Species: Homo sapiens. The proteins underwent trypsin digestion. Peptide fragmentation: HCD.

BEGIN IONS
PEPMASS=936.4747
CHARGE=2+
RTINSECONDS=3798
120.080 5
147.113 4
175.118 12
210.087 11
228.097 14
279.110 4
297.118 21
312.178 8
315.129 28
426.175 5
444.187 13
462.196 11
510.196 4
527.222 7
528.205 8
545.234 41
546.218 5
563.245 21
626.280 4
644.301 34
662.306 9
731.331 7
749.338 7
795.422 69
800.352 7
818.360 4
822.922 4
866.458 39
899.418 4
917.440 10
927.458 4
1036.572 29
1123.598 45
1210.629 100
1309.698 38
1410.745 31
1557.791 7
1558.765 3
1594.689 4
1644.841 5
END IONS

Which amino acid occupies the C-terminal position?
Arginine, R.

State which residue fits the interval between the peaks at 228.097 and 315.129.
Delta = 87.032; match: serine (S) (residue mass 87.032).

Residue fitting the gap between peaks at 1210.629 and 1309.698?
Spacing 99.069 -> valine (V), residue mass 99.068.

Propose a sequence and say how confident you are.
(ac)-ANSFTVSSVAAPSWLHR (99%)

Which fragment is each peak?
imm. F: 120.080
y1: 175.118
b2-H2O: 210.087
b2: 228.097
b3-H2O: 297.118
y2: 312.178
b3: 315.129
b4-H2O: 444.187
b4: 462.196
b5-H2O: 545.234
b5-NH3: 546.218
b5: 563.245
b6-H2O: 644.301
b6: 662.306
b7-H2O: 731.331
b7: 749.338
y6: 795.422
b8-H2O: 818.360
y15++: 822.922
y7: 866.458
b9-H2O: 917.440
parent-H2O++: 927.458
y9: 1036.572
y10: 1123.598
y11: 1210.629
y12: 1309.698
y13: 1410.745
y15: 1644.841

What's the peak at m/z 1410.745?
The identity of the m/z 1410.745 peak is y13: the last 13 residues (TVSSVAAPSWLHR), charge 1+.

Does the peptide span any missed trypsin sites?
Missed cleavages: none.

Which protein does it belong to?
Vigilin (HDLBP, Q00341), residues 361 to 377.

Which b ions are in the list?
b2, b3, b4, b5, b6 and b7.